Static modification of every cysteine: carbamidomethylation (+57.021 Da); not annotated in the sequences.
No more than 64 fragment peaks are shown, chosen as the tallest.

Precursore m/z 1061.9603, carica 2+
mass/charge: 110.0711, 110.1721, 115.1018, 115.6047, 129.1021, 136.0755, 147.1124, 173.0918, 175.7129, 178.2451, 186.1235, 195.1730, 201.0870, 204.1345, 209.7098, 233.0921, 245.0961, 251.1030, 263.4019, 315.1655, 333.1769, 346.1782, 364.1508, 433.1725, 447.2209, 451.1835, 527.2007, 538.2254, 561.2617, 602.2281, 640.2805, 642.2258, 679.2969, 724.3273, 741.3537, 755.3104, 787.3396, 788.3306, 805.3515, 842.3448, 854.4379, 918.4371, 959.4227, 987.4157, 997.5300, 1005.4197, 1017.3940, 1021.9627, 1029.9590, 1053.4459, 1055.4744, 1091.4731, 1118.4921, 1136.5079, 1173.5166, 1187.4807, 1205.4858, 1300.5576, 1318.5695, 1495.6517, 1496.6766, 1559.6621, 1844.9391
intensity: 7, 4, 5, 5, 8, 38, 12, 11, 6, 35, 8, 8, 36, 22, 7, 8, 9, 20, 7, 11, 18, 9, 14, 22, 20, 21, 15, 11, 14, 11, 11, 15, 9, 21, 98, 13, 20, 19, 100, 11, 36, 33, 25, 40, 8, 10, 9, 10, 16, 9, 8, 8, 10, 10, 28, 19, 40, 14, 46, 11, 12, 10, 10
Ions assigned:
m/z 110.07: imm H
m/z 129.10: y1-H2O+
m/z 136.08: imm Y
m/z 147.11: y1+
m/z 173.09: a2+
m/z 186.12: y2-H2O+
m/z 201.09: b2+
m/z 204.13: y2+
m/z 233.09: internal-YS-H2O
m/z 245.10: internal-PM[Oxidation]
m/z 251.10: internal-YS
m/z 315.17: y3-H2O+
m/z 333.18: y3+
m/z 364.15: b3+
m/z 433.17: b4-H2O+
m/z 447.22: y4+
m/z 451.18: b4+
m/z 561.26: y5+
m/z 602.23: internal-PM[Oxidation]NNE
m/z 679.30: b6+
m/z 741.35: y7-CH4SO+
m/z 787.34: y7-H2O+
m/z 788.33: y7-NH3+
m/z 805.35: y7+
m/z 854.44: y8-CH4SO+
m/z 918.44: y8+
m/z 959.42: a10+
m/z 987.42: b10+
m/z 1029.96: parent-CH4SO++
m/z 1053.45: parent-NH3++
m/z 1118.49: y9-H2O+
m/z 1136.51: y9+
m/z 1187.48: b11-H2O+
m/z 1205.49: b11+
m/z 1300.56: b12-H2O+
m/z 1318.57: b12+
m/z 1495.65: y14-CH4SO+
m/z 1559.66: y14+
Match: AEYSIDGGGHW[Dioxidation]LPM[Oxidation]NNEGK
Match confidence: 85%
Could also be: AEYSIDGGGHW[Dioxidation]LP[Oxidation]MNNEGK 5%
Mods: dioxidation on W11 and oxidation on M14
Chemical formula: C90H131N25O33S
Calculated monoisotopic mass: 2121.9062 Da
Mass error: -0.1 ppm
Matched intensity: 75%
Cleavages seen: 13 of 18
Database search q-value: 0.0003
Measured neutral mass: 2121.906 Da
Residues the ladder does not order: A1-E2, G7-H10, P13-M14

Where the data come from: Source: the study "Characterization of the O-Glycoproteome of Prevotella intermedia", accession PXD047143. Organism(s): Prevotella intermedia ATCC 25611 = DSM 20706. Sample details: strain: ATCC 25611. Proteolytic enzyme: trypsin. The instrument used was Orbitrap Fusion Lumos.